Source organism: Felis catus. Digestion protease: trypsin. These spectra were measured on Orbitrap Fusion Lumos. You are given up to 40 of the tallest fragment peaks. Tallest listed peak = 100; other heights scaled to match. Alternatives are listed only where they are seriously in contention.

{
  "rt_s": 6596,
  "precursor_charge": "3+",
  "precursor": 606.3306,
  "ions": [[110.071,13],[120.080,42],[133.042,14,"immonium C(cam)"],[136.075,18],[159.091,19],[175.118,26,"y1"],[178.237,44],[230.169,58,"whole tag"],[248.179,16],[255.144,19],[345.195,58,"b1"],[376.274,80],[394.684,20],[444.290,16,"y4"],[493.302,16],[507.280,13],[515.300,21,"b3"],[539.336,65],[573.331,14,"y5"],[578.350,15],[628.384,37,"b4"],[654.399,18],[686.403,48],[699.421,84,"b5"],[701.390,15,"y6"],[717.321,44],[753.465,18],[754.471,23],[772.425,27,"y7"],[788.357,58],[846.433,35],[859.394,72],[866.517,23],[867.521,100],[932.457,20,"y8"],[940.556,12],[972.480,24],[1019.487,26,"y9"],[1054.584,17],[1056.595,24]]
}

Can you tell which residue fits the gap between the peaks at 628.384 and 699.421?
The interval measures 71.037 and matches alanine (A), residue mass 71.037.

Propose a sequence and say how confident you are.
[TMT6plex]-DGILAVSC[Carbamidomethyl]AQEGVIR [high, 99%]

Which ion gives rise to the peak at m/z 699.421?
m/z 699.421 = b5; the first 5 residues (DGILA), charge 1+.